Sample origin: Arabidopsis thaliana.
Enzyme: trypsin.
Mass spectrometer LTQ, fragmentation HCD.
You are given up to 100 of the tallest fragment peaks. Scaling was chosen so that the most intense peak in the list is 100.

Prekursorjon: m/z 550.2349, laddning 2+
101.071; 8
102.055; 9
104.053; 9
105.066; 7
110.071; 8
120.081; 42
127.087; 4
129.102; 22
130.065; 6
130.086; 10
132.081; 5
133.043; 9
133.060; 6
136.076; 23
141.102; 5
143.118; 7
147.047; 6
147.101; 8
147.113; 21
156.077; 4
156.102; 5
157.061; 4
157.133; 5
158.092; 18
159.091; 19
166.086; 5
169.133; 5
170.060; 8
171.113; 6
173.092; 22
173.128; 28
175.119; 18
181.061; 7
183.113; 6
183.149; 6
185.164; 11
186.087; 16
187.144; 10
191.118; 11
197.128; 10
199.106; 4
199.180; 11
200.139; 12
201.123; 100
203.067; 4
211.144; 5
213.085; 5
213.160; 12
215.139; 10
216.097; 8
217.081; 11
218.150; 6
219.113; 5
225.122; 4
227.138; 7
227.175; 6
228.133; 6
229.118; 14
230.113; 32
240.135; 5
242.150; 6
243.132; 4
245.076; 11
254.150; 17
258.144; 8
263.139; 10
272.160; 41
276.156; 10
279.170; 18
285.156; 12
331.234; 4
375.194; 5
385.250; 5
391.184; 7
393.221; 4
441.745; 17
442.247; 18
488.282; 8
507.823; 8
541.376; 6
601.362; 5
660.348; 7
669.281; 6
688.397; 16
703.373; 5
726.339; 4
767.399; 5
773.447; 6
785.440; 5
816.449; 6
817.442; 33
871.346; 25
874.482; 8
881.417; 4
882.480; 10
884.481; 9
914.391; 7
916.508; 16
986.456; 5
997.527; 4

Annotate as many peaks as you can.
mz,ion
147.113,y(1)
276.156,y(2)
391.184,y(3)
669.281,y(5)
871.346,y(7)
229.118,b(2)
129.102,y(1)-H2O
130.086,y(1)-NH3
258.144,y(2)-H2O
201.123,a(2)
102.055,immonium E
104.053,immonium M
120.081,immonium F

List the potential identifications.
  DISDMFDEK | 95%

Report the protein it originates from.
(thale cress) hypothetical protein (At1g03030, A0A654EBB4), residues 234 to 242; number of other genes with the same peptide: 2.

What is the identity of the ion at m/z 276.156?
The ion y(2) accounts for m/z 276.156: the last 2 residues (EK), charge 1+.